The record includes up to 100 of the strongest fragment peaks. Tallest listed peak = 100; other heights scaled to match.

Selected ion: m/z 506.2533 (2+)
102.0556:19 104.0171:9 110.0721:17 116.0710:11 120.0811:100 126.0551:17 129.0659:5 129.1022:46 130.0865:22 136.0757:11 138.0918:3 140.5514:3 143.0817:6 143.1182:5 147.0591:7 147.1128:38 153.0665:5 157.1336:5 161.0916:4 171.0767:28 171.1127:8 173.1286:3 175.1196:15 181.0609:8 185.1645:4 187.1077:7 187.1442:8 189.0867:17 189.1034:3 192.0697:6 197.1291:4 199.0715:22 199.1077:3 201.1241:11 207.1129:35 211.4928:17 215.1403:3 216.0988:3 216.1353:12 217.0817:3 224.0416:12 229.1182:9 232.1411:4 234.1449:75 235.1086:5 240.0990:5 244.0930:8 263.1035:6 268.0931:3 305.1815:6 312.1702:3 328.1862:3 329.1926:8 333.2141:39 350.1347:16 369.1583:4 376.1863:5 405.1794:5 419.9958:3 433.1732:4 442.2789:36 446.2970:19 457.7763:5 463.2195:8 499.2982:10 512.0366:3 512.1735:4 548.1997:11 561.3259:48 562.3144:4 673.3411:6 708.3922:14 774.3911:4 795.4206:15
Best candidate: ESSFDIVSK [firm, 99%]
Mods: none
Theoretical neutral mass: 1010.4920 Da
Intensity explained: 63%
Cleavages seen: 7 of 8
Protein match: Nucleotide-binding protein BSU11020 (yitK, O06746)
Residues: 4-12
Organism: Bacillus subtilis
Measured neutral mass: 1010.492 Da
Residues whose order the peaks leave open: E1-S2
Annotated peaks: 120.0811 is immonium F | 234.1449 is y2 | 561.3259 is y5 | 129.1022 is y1-18 | 333.2141 is y3 | 147.1128 is y1 | 207.1129 is SF-28 internal | 130.0865 is y1-17 | 199.0715 is b2-18 | 102.0556 is a1 | 446.2970 is y4 | 189.0867 is a2 | 350.1347 is SFD internal | 795.4206 is y7 | 708.3922 is y6 | 216.1353 is y2-18 | 548.1997 is b5-18 | 201.1241 is DI-28 internal | 229.1182 is DI internal | 463.2195 is SFDI internal | 187.1077 is VS internal | 263.1035 is FD internal | 376.1863 is FDI internal | 235.1086 is SF internal | 433.1732 is b4-18 | 215.1403 is y4-17^2+ | 217.0817 is b2 | 328.1862 is DIV internal

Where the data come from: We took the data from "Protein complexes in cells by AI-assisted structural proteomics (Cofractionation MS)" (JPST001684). Source organism: Bacillus subtilis subsp. subtilis str. 168. Recorded for this sample: strain: 168. Digestion: trypsin. Recorded on Q Exactive.